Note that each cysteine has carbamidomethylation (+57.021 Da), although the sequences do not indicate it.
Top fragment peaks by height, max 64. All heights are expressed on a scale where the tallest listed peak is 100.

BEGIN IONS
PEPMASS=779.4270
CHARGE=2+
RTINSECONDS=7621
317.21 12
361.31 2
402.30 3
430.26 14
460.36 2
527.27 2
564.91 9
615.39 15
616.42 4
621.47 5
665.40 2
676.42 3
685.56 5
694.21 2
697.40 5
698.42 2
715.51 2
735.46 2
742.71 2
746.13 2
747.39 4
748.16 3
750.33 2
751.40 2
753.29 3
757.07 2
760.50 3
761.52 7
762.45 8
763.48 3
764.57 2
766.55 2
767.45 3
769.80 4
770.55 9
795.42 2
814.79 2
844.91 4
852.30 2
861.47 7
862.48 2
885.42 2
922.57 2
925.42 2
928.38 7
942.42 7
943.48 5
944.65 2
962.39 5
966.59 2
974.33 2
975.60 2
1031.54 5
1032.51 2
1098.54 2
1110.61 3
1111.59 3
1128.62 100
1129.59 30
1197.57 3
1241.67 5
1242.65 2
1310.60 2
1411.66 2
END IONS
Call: GMQLPGLNTWVLTK (near certain)
Modifications: none
Chemical formula: C71H116N18O19S
Precursor mass error: +0.6 ppm
Bond coverage: 9 of 13
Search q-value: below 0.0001
Observed mass: 1556.839 Da
Residues whose order the peaks leave open: G1-M2, G6-L7, T9-W10, T13-K14
Marked peaks: 317.21 [b3] | 361.31 [y3] | 402.30 [a4] | 430.26 [b4] | 527.27 [b5] | 564.91 [y10++] | 621.47 [y11++] | 676.42 [y12-H2O++] | 685.56 [y12++] | 697.40 [b7] | 698.42 [b7 M+1] | 747.39 [y6] | 770.55 [precursor-H2O++] | 861.47 [y7] | 862.48 [y7 M+1] | 1031.54 [y9] | 1032.51 [y9 M+1] | 1098.54 [b10] | 1110.61 [y10-H2O] | 1128.62 [y10] | 1129.59 [y10 M+1] | 1197.57 [b11] | 1241.67 [y11] | 1242.65 [y11 M+1] | 1310.60 [b12]

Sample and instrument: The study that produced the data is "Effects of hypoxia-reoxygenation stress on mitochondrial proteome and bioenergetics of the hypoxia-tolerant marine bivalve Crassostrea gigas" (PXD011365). The sample was sourced from Magallana gigas. The proteins had been digested by trypsin. The technique used to fragment the peptides was CID. Fragment m/z values are accurate only to about 0.5.